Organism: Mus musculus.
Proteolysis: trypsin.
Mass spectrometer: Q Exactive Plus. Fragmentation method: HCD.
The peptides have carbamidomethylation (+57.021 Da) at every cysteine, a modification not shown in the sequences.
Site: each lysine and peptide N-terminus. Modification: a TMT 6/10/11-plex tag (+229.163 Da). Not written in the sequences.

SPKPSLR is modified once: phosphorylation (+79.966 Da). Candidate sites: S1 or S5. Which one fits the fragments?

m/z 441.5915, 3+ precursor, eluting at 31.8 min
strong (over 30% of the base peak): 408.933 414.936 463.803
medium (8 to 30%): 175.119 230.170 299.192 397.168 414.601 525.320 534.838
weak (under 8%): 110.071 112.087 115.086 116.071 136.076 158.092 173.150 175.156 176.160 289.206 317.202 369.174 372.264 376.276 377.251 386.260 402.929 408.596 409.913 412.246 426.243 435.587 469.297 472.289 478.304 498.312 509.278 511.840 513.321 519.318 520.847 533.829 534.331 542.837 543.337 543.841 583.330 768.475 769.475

Agreement with b1 at 397.168, y6^2+ at 463.803 and y4 at 472.289 is found for S1 but not for S5. Assigned site S1: S[Phospho]PKPSLR.

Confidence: 95%
Ion assignments: 408.933 parent-H3PO4^3+, 463.803 y6^2+, 175.119 y1, 230.170 intact tag, 397.168 b1, 472.289 y4, 426.243 b3^2+, 158.092 y1-NH3, 377.251 b3-H3PO4^2+, 435.587 parent-H2O^3+, 509.278 b5-H2O^2+, 469.297 b5-H3PO4^2+, 112.087 imm. R-NH3, 369.174 a1